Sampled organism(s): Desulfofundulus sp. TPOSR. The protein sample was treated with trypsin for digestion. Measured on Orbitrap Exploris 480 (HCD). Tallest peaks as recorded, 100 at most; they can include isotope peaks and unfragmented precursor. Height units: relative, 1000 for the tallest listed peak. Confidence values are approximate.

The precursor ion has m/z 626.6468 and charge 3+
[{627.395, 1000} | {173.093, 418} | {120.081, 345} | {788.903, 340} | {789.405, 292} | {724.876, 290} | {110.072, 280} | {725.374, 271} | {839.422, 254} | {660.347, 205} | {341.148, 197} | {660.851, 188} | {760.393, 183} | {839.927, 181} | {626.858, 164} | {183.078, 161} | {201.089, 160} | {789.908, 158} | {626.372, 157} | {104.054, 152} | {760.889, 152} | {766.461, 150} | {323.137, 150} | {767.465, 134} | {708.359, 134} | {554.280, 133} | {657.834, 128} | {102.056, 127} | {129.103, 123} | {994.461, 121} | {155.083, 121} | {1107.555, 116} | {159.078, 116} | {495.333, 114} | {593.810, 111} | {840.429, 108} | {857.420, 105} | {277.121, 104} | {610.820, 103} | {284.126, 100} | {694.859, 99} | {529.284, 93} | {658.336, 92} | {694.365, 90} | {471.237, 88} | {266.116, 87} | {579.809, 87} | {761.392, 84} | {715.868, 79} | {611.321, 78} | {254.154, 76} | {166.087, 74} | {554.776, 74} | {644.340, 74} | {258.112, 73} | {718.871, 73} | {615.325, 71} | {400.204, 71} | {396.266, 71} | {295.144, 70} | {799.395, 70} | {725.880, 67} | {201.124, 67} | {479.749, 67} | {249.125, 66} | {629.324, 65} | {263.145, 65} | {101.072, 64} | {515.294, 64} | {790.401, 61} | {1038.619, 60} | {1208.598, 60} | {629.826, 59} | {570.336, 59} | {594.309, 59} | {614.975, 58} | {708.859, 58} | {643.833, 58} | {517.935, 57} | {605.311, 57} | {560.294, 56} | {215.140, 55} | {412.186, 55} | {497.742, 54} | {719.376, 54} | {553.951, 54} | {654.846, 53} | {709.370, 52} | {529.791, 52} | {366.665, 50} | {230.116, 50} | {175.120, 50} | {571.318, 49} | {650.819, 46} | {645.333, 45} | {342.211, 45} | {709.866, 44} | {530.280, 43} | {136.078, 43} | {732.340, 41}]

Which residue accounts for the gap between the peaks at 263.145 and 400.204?
Observed 137.059, residue mass 137.059, matched to histidine (H).

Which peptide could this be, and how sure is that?
EATGAEVLIHRDDAHML (prob. 99%)

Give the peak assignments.
a2: 173.093
y14++: 788.903
y14++ iso1: 789.405
y12++: 724.876
immonium H: 110.072
y12++ iso1: 725.374
y15++: 839.422
y11++: 660.347
b4-H2O: 341.148
y11++ iso1: 660.851
y13++: 760.393
y15++ iso1: 839.927
b2-H2O: 183.078
b2: 201.089
y14++ iso2: 789.908
immonium M: 104.054
y13++ iso1: 760.889
y9++: 554.280
a1: 102.056
y8: 994.461
y9: 1107.555
internal TG: 159.078
y15++ iso2: 840.429
y10++: 610.820
b3-H2O: 284.126
y4: 471.237
y13++ iso2: 761.392
y12-H2O++: 715.868
y10++ iso1: 611.321
y9++ iso1: 554.776
internal GAE: 258.112
y3: 400.204
b15-H2O++: 799.395
y12++ iso2: 725.880
y2: 263.145
b5-H2O: 412.186
y8++: 497.742
internal ATG: 230.116

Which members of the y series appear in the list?
y2, y3, y4, y8, y9, y10, y11, y12, y13, y14 and y15.